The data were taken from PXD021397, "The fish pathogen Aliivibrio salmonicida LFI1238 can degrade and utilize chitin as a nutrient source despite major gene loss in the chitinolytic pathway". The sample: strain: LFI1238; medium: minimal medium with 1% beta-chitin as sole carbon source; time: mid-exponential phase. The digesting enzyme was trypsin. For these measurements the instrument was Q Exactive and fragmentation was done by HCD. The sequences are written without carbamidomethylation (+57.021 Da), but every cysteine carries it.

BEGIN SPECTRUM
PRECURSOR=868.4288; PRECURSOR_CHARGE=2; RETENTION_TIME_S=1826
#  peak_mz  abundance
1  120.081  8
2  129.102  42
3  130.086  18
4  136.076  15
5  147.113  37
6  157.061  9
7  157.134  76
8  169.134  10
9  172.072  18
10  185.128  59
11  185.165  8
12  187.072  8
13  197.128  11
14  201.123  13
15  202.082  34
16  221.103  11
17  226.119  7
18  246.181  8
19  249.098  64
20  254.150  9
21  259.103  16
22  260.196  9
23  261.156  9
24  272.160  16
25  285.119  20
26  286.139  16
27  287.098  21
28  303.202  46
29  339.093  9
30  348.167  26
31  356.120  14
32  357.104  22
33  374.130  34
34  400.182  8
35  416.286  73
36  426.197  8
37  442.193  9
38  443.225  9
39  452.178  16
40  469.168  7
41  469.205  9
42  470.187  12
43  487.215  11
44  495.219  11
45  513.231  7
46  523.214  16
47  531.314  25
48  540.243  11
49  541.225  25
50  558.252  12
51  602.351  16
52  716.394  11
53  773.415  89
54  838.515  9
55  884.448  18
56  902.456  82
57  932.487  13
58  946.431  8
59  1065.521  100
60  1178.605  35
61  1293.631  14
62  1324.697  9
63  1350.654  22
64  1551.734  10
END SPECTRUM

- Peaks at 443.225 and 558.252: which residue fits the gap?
  Observed 115.027, residue mass 115.027, matched to aspartate (D).

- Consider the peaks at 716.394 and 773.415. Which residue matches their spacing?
  The step is 57.021; glycine (G) has residue mass 57.021 and matches it.

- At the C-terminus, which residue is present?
  The residue is lysine (K).

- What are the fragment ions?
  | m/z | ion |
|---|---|
| 129.102 | y1-H2O |
| 130.086 | y1-NH3 |
| 136.076 | imm Y |
| 147.113 | y1 |
| 157.134 | a2 |
| 172.072 | int NG |
| 185.128 | b2 |
| 187.072 | int EG |
| 201.123 | int LS |
| 202.082 | int SN |
| 246.181 | y2 |
| 254.150 | b3-H2O |
| 259.103 | int SNG |
| 272.160 | b3 |
| 286.139 | int GDL |
| 287.098 | int NGD |
| 303.202 | y3 |
| 374.130 | int SNGD |
| 400.182 | int NGDL |
| 416.286 | y4 |
| 426.197 | b5-NH3 |
| 443.225 | b5 |
| 531.314 | y5 |
| 540.243 | b6-H2O |
| 541.225 | b6-NH3 |
| 558.252 | b6 |
| 602.351 | y6 |
| 716.394 | y7 |
| 773.415 | y8 |
| 884.448 | y9-H2O |
| 902.456 | y9 |
| 1065.521 | y10 |
| 1178.605 | y11 |
| 1293.631 | y12 |
| 1350.654 | y13 |
| 1551.734 | y15 |

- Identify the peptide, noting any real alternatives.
  ALSNGDLYEGNADLGVK - 99%

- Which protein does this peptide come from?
  Chaperone protein HtpG (htpG, B6EHJ9), residues 55 to 71.